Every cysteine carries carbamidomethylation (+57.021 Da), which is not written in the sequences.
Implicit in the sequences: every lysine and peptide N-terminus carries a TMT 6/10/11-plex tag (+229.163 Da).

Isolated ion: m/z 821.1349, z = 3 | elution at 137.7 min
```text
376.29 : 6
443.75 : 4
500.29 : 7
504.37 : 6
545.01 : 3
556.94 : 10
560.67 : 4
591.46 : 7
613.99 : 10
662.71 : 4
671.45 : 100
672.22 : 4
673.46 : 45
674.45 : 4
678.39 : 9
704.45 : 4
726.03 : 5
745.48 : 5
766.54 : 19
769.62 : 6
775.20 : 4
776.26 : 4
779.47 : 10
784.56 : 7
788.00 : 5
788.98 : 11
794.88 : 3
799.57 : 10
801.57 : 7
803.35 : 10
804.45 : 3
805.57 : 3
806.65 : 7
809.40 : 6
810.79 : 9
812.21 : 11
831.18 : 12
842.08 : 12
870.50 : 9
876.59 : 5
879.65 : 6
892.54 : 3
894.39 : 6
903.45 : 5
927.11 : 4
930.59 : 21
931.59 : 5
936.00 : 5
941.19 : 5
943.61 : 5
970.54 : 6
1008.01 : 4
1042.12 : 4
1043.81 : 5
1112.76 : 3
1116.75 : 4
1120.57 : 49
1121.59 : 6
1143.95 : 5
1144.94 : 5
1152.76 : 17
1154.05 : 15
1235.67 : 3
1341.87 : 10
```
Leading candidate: KWLLLNDPEDTSSGAK
Assignment confidence: very strong, 99%
Other possibilities: none in contention
Share of listed intensity explained: 44% | Cleavages seen: 10 of 15 | Species: Mus musculus | Precursor neutral mass: 2460.383 Da | Stretches of unproven order: K1-L5, P8-E9
Fragment annotation:
y1	376.29
y3	504.37
y4	591.46
y5	678.39
y6	779.47
y9	1120.57
y10	1235.67
b5	1112.76
b5^2	556.94
b6^2	613.99
b7	1341.87
b7^2	671.45
b9^2	784.56
b10^2	842.08
b11^2	892.54
b12^2	936.00
b14^2	1008.01
b15^2	1043.81
a2	745.48
y9 isotope	1121.59

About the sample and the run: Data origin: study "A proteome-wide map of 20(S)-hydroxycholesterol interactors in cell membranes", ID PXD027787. The origin of the sample is Mus musculus. Sample conditions: strain: NIH3T3; material: cell lysate; extract: biotinylated 20(S)-hydroxycholesterol probe pulldown; method: TMT6plex labelling, real-time search. Proteins were subjected to digestion with trypsin. MS/MS fragmentation: CID. Fragment tolerance: 0.5 m/z.